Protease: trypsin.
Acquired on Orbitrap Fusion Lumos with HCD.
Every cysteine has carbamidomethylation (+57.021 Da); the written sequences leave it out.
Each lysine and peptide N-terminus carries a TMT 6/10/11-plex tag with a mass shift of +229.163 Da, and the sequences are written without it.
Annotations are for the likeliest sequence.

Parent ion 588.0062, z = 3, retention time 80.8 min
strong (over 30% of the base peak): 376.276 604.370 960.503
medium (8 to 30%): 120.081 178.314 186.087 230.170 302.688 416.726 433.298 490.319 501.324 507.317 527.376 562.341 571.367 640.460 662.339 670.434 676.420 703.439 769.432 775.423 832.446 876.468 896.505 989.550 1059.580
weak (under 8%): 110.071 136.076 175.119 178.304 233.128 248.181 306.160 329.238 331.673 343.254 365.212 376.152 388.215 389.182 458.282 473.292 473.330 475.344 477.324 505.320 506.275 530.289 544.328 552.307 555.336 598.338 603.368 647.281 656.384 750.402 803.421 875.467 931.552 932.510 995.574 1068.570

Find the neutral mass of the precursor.
1760.997 Da, obtained as 3 × (m/z − 1.00728).

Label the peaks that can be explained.
int GQ (186.087) | intact tag (230.170) | y(3)++ (302.688) | b(1) (343.254) | y(1) (376.276) | y(2) (507.317) | b(4)-CH4SO (598.338) | y(3) (604.370) | b(4) (662.339) | y(4) (703.439) | b(5) (775.423) | b(6) (832.446) | b(7)-CH4SO (896.505) | a(7) (932.510) | b(7) (960.503) | b(8)-CH4SO (995.574) | b(8) (1059.580)

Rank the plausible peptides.
  LM[Oxidation]GDLGQVVPMK (99%)
Likely interfering peptide: VPEVDLEGMEGK [z=3] - y(2) (433.298) | b(3) (555.336) | y(3) (562.341) | y(5) (750.402) | b(5) (769.432)